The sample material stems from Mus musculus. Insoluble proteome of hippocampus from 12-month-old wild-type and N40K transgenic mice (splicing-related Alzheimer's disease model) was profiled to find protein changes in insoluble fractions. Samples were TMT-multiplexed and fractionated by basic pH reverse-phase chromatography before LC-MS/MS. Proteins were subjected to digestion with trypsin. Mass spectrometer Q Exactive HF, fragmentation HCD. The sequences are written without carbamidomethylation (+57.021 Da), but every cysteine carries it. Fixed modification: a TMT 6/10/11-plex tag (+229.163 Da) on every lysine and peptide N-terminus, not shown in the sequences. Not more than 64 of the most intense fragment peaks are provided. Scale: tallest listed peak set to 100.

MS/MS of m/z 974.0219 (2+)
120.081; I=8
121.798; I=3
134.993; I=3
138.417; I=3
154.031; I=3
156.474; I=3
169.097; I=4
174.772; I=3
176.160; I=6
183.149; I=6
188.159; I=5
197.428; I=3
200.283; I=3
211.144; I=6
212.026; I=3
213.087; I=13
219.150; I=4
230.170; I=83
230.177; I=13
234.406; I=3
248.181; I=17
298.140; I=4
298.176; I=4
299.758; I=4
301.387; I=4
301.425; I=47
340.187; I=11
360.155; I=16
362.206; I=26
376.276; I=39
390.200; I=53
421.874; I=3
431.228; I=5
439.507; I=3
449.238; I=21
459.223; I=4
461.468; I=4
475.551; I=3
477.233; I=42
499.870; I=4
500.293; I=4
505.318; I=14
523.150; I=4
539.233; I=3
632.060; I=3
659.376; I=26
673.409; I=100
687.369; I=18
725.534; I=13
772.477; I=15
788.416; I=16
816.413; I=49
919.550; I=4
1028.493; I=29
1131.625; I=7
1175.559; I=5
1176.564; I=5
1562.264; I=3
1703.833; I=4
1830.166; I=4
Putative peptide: CSPLEPDFVPAEK
How sure: 99%
Lower-ranked matches: none close
Calculated mass: 1946.0225 Da; Error: +3.5 ppm; Share of listed intensity explained: 77%; Cleavages seen: 9 of 12; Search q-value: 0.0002; Source protein: Proline-rich coiled-coil 2B (Prrc2b, F8WHT3); Position in protein: 869-881; Measured neutral mass: 1946.029 Da; Order taken from the database: P3-L4, P6-D7, P10-A11
Peak identities:
673.409 y4
230.170 tag ion
390.200 b1
816.413 b5
477.233 b2
376.276 y1
1028.493 b7
659.376 a4
362.206 a1
449.238 a2
687.369 b4
788.416 a5
360.155 internal-PDF
772.477 y5
505.318 y2
213.087 internal-PD
340.187 internal-PLE
120.081 imm(F)
1131.625 y8
211.144 internal-PL
183.149 internal-PL-CO
1176.564 b8 isotope
1175.559 b8
459.223 b2-H2O
298.140 internal-PAE
169.097 internal-PA
919.550 y6
298.176 internal-SPL